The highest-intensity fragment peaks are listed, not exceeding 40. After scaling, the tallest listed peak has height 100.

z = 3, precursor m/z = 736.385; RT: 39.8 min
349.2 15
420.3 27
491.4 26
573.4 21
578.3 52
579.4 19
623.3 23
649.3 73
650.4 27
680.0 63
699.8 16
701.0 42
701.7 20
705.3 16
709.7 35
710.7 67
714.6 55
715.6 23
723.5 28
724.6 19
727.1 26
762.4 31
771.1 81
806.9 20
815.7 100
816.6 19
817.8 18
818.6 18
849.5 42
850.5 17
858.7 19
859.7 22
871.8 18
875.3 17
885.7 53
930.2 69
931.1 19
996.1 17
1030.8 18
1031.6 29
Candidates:
1. AVSMALGNSETALISLASAAMAK | 0.90
Mods: none
Theoretical neutral mass: 2206.1337 Da
Matched intensity: 62%
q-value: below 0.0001
Stretches of unproven order: A1-L6, G7-L13, M21-K23
Peak labels: 815.7 is b17++; 771.1 is b16-H2O++; 649.3 is y7; 930.2 is b20++; 680.0 is b14++; 714.6 is b15-H2O++; 885.7 is b19-H2O++; 578.3 is y6; 849.5 is y9; 762.4 is y8; 723.5 is b15++ or y15-H2O++; 650.4 is y7 M+1; 420.3 is y4; 491.4 is y5; 623.3 is b13++; 573.4 is b6; 579.4 is y6 M+1; 850.5 is y9 M+1; 349.2 is y3

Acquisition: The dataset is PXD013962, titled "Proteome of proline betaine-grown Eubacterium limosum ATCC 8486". The origin of the sample is Eubacterium limosum. Anaerobic cultures harvested at OD600 0.45; cryogrinding, RIPA and urea/thiourea lysis, TCA precipitation, trypsin digestion; 2D LC (high-pH C18, 8 fractions, then low-pH C18) on Orbitrap Fusion with CID/ETD ion-trap MS2. Experimental condition: strain: ATCC 8486; material: cells; medium: defined medium with 50 mM proline betaine; treatment: growth substrate proline betaine. Proteins were proteolysed with trypsin. Mass spectrometer: Orbitrap Fusion. Fragment masses are of low resolution, good to about 0.5 m/z.